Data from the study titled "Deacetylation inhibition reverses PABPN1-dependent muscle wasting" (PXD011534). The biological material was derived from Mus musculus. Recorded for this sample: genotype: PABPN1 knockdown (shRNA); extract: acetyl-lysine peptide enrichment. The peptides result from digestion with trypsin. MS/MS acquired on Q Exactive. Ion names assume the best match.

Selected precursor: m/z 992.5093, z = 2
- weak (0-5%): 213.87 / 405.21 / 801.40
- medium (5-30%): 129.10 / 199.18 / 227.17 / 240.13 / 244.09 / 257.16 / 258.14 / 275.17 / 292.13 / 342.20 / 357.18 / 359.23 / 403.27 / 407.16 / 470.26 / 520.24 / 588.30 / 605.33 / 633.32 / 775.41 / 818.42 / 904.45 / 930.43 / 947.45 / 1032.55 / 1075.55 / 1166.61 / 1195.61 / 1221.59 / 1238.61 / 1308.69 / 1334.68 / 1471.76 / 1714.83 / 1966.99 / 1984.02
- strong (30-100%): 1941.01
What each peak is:
y1-H2O+ 129.10
a2+ 199.18
b2+ 227.17
y2-H2O+ 257.16
y2-NH3+ 258.14
y2+ 275.17
b3+ 342.20
int. LDQ 357.18
y3+ 403.27
int. QYL 405.21
int. DQY 407.16
b4+ 470.26
int. LDQY 520.24
a5+ 605.33
b5+ 633.32
y6+ 775.41
y7+ 904.45
y8+ 1075.55
y9-NH3+ 1221.59
y9+ 1238.61
y10-NH3+ 1334.68
precursor+ 1984.02
Proposed peptide: ILDQYLYK[+43.0058]EGWEKQK, probability 35%; or ILDQYLYKEGWEK[+43.0058]QK, probability 15%; or something else, probability 50%
The peaks do not settle the modification site.
Precursor neutral mass: 1983.004 Da